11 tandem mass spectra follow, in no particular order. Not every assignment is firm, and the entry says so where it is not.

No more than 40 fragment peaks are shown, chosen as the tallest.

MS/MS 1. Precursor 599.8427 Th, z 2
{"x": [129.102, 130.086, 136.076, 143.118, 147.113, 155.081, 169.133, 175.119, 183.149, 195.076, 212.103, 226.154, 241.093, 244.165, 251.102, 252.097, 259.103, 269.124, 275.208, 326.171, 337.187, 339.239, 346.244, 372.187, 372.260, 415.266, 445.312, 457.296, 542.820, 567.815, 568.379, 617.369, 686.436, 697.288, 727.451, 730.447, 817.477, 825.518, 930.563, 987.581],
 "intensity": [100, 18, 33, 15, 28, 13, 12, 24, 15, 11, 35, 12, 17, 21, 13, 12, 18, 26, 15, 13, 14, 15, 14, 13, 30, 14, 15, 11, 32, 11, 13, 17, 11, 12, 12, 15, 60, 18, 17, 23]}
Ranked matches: {"NPGISIGDVAKK": 0.99}
Identified fragments: y1 = 147.113; y2 = 275.208; y3 = 346.244; y4 = 445.312; y7 = 730.447; y8 = 817.477; y9 = 930.563; y10 = 987.581; y11^2 = 542.820; b2 = 212.103; b3 = 269.124; y1-18 = 129.102; y1-17 = 130.086; b2-17 = 195.076; b3-17 = 252.097; int PG = 155.081

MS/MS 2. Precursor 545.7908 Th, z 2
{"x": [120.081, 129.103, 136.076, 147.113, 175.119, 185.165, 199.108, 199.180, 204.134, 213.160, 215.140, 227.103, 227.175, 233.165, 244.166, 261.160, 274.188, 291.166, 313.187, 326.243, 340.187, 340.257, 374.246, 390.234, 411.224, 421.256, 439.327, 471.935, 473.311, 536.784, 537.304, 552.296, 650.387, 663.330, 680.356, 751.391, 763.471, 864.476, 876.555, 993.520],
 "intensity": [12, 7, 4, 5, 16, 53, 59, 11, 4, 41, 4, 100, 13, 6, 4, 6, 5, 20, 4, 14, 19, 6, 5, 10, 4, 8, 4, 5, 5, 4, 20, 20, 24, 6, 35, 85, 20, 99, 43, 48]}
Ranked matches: {"PEIAQMFVR": 0.99}
Identified fragments: y1 = 175.119; y2 = 274.188; y3 = 421.256; y4 = 552.296; y5 = 680.356; y6 = 751.391; y7 = 864.476; y8 = 993.520; b2 = 227.103; b3 = 340.187; b4 = 411.224; y5-17 = 663.330; a2 = 199.108; precursor-18^2 = 536.784; int IAQ = 313.187; immonium F = 120.081

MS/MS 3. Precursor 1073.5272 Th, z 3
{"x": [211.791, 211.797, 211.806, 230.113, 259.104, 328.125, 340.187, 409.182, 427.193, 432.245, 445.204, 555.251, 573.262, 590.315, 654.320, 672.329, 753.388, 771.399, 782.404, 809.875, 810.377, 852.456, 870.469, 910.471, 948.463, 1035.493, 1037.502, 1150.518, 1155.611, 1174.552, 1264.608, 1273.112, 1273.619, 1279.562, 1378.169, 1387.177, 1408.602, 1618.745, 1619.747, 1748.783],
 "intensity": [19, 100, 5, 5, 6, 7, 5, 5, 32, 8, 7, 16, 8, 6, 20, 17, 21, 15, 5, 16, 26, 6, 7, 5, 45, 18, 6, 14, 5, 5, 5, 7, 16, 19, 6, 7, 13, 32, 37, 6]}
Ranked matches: {"[Acetyl]-M[Oxidation]RSGGGSVGAVVVKQEPLEEDSPSSSSAGLDK": 0.90}
Identified fragments: y4 = 432.245; y6 = 590.315; y10 = 948.463; y11 = 1035.493; y12 = 1150.518; y13 = 1279.562; y14 = 1408.602; y16 = 1618.745; y16^2 = 809.875; int SGGG = 259.104; int EPL = 340.187; y16^2+i = 810.377; y16+i = 1619.747

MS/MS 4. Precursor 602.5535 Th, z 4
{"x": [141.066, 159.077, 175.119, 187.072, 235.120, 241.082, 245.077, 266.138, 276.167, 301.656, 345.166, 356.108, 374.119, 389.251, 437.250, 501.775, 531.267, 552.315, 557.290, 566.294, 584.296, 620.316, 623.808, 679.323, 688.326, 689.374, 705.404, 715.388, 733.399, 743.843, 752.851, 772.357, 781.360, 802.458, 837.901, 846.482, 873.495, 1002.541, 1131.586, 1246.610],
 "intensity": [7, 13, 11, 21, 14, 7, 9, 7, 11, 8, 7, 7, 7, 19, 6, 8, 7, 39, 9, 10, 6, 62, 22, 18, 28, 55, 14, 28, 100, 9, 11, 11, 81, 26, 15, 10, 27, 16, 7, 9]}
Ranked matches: {"HPQVSALLGEEDEEALHYLTR": 0.99}
Identified fragments: y1 = 175.119; y2 = 276.167; y3 = 389.251; y4 = 552.315; y5 = 689.374; y6 = 802.458; y7 = 873.495; y7^2 = 437.250; y8 = 1002.541; y8^2 = 501.775; y9 = 1131.586; y9^2 = 566.294; y10 = 1246.610; y10^2 = 623.808; y11^2 = 688.326; y12^2 = 752.851; y13^2 = 781.360; y14^2 = 837.901; b2 = 235.120; b6 = 620.316; b7 = 733.399; b8 = 846.482; y9-18^2 = 557.290; y11-18^2 = 679.323; y12-18^2 = 743.843; y13-18^2 = 772.357; b3-18 = 345.166; b5-18 = 531.267; b5-18^2 = 266.138; b6-18^2 = 301.656; b7-18 = 715.388; a7 = 705.404; int SA-18 = 141.066; int SA = 159.077; int GE = 187.072; int ED = 245.077; int EED-18 = 356.108; int EED = 374.119

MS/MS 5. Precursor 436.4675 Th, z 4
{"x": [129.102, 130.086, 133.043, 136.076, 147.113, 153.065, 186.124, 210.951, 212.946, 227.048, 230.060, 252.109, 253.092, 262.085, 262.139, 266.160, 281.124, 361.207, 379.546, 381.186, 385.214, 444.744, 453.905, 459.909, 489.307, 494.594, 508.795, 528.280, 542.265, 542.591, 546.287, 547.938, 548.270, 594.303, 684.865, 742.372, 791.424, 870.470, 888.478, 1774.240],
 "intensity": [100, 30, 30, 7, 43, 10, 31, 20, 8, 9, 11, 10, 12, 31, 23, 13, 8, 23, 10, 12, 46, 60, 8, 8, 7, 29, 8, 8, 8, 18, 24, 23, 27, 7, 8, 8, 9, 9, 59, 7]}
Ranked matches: {"TC[Carbamidomethyl]N[Deamidated]VNHKPSNTKVDK": 0.50, "TC[Carbamidomethyl]NVN[Deamidated]HKPSNTKVDK": 0.50}
The fragments leave the site open.
Identified fragments, assuming the first: y1 = 147.113; y2 = 262.139; y3 = 361.207; y4 = 489.307; y7 = 791.424; y8 = 888.478; y8^2 = 444.744; y9^2 = 508.795; y10^3 = 385.214; y13^3 = 494.594; y14^3 = 547.938; b2 = 262.085; y1-18 = 129.102; y1-17 = 130.086; y8-18 = 870.470; int NH = 252.109; int HK = 266.160; int PSNTK = 528.280; immonium C(cam) = 133.043; y14^3+i = 548.270

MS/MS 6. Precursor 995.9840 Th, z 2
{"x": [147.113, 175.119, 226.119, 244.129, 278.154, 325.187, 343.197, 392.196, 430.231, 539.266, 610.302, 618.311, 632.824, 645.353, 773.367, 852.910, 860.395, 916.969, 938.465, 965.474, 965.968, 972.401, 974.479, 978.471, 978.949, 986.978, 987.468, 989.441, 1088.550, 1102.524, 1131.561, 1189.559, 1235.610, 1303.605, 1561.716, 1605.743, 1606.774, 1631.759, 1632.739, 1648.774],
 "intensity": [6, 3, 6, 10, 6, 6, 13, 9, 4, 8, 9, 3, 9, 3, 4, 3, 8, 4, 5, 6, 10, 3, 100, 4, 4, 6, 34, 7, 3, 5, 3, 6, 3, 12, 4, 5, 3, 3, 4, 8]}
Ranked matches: {"DKVSSK[Carbamyl]NSLESYAFNMK": 0.99}
Identified fragments: y1 = 147.113; y2 = 278.154; y3 = 392.196; y4 = 539.266; y5 = 610.302; y6 = 773.367; y7 = 860.395; y8 = 989.441; y9 = 1102.524; y10 = 1189.559; y11 = 1303.605; y13 = 1561.716; y14 = 1648.774; y16^2 = 938.465; b2 = 244.129; b3 = 343.197; b4 = 430.231; b10 = 1131.561; y8-17 = 972.401; y14-17 = 1631.759; b2-18 = 226.119; b3-18 = 325.187; precursor-18^2 = 986.978; precursor-17^2 = 987.468

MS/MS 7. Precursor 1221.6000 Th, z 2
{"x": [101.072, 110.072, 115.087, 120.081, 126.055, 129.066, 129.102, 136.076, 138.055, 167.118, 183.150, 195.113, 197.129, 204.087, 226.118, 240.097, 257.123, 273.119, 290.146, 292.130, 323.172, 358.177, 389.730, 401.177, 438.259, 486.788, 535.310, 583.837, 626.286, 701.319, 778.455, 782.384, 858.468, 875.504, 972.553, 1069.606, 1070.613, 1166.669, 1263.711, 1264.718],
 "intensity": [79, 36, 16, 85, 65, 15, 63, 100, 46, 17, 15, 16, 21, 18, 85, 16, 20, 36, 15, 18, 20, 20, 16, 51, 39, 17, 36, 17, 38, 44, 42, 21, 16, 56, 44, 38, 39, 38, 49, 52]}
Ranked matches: {"GYM[Oxidation]GQTAYQYPPPPPPPPPSRK": 0.90}
Identified fragments: y7 = 778.455; y8 = 875.504; y9 = 972.553; y10 = 1069.606; y11 = 1166.669; y11^2 = 583.837; y12 = 1263.711; y1-18 = 129.102; y8-17 = 858.468; immonium Q = 101.072; immonium Y = 136.076; y10+i = 1070.613; y12+i = 1264.718

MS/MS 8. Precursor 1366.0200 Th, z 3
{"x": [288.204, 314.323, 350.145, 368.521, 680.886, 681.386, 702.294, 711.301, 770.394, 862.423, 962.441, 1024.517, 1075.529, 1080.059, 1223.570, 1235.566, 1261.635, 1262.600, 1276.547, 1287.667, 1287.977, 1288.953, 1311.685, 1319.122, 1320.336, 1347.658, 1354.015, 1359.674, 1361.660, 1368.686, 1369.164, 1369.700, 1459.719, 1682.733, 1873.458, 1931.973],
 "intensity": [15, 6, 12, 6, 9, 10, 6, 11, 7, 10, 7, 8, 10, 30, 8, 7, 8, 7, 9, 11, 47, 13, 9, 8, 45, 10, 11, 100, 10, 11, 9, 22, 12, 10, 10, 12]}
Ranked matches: {"HPDSHQLFIGNLPHEVDKSELKDFFQSYGNVVELR with an M+1 precursor": 0.90}
Identified fragments: y2 = 288.204; y11 = 1311.685; y18^2 = 1080.059; y23^2 = 1368.686; y32^2 = 1873.458; b3 = 350.145; b6 = 702.294; b8 = 962.441; b9 = 1075.529; b12 = 1359.674; b22^2 = 1261.635; b18-17^2 = 1024.517

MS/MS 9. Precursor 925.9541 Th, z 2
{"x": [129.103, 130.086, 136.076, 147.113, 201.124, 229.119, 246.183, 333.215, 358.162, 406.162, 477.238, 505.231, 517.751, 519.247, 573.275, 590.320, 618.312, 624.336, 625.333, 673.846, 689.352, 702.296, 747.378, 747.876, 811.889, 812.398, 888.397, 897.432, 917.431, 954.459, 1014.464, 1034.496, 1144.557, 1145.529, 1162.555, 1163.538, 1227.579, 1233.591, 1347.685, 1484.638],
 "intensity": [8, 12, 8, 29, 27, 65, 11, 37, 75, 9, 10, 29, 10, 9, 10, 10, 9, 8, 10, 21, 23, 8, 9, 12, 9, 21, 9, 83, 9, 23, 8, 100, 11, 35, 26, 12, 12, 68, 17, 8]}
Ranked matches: {"VEEFLAQHGSEYQSVK": 0.99}
Identified fragments: y1 = 147.113; y2 = 246.183; y3 = 333.215; y5 = 624.336; y8 = 897.432; y9 = 1034.496; y9^2 = 517.751; y10 = 1162.555; y11 = 1233.591; y12^2 = 673.846; y13^2 = 747.378; y14^2 = 811.889; b2 = 229.119; b3 = 358.162; b4 = 505.231; b5 = 618.312; b6 = 689.352; b8 = 954.459; b11 = 1227.579; y1-18 = 129.103; y1-17 = 130.086; y10-18 = 1144.557; y10-17 = 1145.529; y10-17^2 = 573.275; a2 = 201.124; a4 = 477.238; a5 = 590.320; precursor-17^2 = 917.431; int EEF = 406.162; int EEFL = 519.247; immonium Y = 136.076; y13^2+i = 747.876

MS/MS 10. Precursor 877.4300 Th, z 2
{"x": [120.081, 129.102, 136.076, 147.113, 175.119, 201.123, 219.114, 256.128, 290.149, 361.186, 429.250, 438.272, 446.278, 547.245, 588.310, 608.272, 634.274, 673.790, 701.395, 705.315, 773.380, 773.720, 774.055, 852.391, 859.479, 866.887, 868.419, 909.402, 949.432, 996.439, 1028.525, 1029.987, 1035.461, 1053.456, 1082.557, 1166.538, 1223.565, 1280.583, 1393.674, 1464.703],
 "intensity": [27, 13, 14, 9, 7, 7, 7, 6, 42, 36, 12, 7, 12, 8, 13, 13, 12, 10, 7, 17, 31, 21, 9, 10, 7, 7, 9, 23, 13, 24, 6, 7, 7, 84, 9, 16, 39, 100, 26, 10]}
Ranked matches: {"AAFALGGLGSGFASNREE": 0.99}
Identified fragments: y4 = 547.245; y5 = 634.274; y6 = 705.315; y8 = 909.402; y9 = 996.439; y10 = 1053.456; y11 = 1166.538; y12 = 1223.565; y13 = 1280.583; y14 = 1393.674; y15 = 1464.703; b3 = 290.149; b4 = 361.186; b7 = 588.310; b8 = 701.395; precursor-18^2 = 868.419; int AF = 219.114; immonium F = 120.081

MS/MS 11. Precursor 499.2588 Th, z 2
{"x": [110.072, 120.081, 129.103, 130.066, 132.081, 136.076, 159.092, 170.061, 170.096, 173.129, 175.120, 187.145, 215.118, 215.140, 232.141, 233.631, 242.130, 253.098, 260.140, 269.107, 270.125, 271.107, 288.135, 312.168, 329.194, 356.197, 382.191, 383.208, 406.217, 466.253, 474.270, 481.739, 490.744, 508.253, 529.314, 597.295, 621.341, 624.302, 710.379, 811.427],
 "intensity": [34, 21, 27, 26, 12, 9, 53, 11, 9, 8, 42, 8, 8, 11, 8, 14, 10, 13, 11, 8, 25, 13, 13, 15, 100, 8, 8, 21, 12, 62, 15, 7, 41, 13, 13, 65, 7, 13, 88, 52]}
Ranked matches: {"WTLMHPGR": 0.99}
Identified fragments: y1 = 175.120; y2 = 232.141; y3 = 329.194; y4 = 466.253; y4^2 = 233.631; y5 = 597.295; y6 = 710.379; y7 = 811.427; y7^2 = 406.217; b2 = 288.135; y3-17 = 312.168; b2-18 = 270.125; b3-18 = 383.208; a2 = 260.140; precursor-17^2 = 490.744; int TL-28 = 187.145; int TL = 215.140; int MH = 269.107; int LMH = 382.191; immonium H = 110.072; immonium W = 159.092

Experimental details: Organism of origin: Homo sapiens. The data were collected using HCD fragmentation.